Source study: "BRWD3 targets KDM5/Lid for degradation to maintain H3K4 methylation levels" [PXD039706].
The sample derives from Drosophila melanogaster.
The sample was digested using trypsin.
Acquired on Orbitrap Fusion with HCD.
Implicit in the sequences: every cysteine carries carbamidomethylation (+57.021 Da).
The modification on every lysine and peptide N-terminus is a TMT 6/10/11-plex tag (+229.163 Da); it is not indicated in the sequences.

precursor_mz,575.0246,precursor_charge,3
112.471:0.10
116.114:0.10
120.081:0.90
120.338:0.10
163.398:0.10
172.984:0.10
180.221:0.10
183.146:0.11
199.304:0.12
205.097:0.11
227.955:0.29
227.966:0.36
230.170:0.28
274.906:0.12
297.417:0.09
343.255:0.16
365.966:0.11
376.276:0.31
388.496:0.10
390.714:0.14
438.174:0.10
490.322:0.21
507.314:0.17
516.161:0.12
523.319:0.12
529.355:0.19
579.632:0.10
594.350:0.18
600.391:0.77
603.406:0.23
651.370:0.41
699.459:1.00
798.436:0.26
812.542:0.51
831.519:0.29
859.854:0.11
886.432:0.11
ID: IVSAVLLFGSMK
Confidence: almost certain
Calculated mass: 1722.0519 Da
Mass error: +0.0 ppm
Explained intensity: 62%
Cleavages seen: 10 of 11
Precursor neutral mass: 1722.052 Da
Residues the ladder does not order: V2-S3
Ion assignments:
699.459,b5
120.081,imm. F
600.391,b4
812.542,b6
651.370,y4
376.276,y1
230.170,tag ion
798.436,y5
529.355,b3
594.350,y3
507.314,y2
343.255,b1
390.714,y5-H2O++
205.097,int FG